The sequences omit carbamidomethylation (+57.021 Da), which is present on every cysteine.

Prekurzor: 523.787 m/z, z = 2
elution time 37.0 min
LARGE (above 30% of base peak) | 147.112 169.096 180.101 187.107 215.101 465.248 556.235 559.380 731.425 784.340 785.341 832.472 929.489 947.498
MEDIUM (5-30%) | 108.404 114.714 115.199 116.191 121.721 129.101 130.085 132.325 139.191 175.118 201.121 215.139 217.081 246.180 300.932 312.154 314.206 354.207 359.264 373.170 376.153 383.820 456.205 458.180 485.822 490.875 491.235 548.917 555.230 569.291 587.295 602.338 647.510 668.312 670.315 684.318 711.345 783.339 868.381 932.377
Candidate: VDTGDSLIVK
ID confidence: very high, 99%
Elemental formula: C45H79N11O17
Matched intensity: 47%
Bond coverage: 8 of 9
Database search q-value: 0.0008
Stretches of unproven order: S6-L7
Assigned peaks:
832.472 → y(8)
215.101 → b(2)
947.498 → y(9)
187.107 → a(2)
731.425 → y(7)
559.380 → y(5)
465.248 → y(9)-H2O++
147.112 → y(1)
929.489 → y(9)-H2O
246.180 → y(2)
129.101 → y(1)-H2O
359.264 → y(3)
314.206 → internal SLI
373.170 → b(4)
217.081 → internal DT
130.085 → y(1)-NH3
201.121 → internal SL

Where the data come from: Digestion of the proteins employed trypsin. MS instrument: Orbitrap Fusion Lumos | fragmentation: HCD.